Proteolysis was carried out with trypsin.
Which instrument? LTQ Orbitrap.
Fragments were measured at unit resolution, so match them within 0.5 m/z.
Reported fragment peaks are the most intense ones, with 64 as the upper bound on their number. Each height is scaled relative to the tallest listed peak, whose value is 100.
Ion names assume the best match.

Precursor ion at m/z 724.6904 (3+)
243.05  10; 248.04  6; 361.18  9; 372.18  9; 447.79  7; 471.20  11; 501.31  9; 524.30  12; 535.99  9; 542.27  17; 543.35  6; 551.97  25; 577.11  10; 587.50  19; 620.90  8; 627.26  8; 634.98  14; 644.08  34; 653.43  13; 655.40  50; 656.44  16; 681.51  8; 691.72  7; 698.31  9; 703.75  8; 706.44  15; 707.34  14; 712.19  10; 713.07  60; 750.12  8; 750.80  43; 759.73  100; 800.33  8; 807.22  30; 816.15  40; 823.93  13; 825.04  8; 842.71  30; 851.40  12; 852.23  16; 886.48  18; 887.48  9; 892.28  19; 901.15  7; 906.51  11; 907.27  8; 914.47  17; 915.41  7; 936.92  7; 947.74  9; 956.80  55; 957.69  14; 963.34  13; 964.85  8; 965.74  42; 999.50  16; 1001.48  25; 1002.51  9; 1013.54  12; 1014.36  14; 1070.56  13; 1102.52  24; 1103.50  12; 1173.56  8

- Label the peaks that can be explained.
  248.04 y2 +TK, 361.18 y3 +L, 524.30 y4 +Y, 653.43 y5 +E, 800.33 y6 +M(ox), 914.47 y7 +N, 1001.48 y8 +S, 501.31 y8++, 1102.52 y9 +T, 551.97 y9++, 1173.56 y10 +A, 587.50 y10++, 644.08 y11++ +L, 759.73 y13++ +GC(pam), 816.15 y14++ +L, 851.40 y15++ +A, 901.15 y16++ +V, 965.74 y17++ +E, 243.05 b2 +LE, 372.18 b3 +E, 471.20 b4 +V, 542.27 b5 +A, 655.40 b6 +L, 886.48 b8 +GC(pam), 999.50 b9 +L, 1070.56 b10 +A, 535.99 b10++, 906.51 b16++, 1013.54 b18++ +LT, 634.98 y11-H2O++, 620.90 b12-H2O++, 543.35 b5 isotope, 656.44 b6 isotope, 887.48 b8 isotope, 915.41 y7 isotope, 1002.51 y8 isotope, 1103.50 y9 isotope

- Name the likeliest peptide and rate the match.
  LEEVALGC(pam)LATSNM(ox)EYLTK - 90%

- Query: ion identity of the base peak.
  Ion: y13++. m/z: 759.73. Corresponds to the last 13 residues (GCLATSNMEYLTK), charge 2+.

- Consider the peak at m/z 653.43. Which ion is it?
  For m/z 653.43, the assignment is y5: the last 5 residues (EYLTK), charge 1+.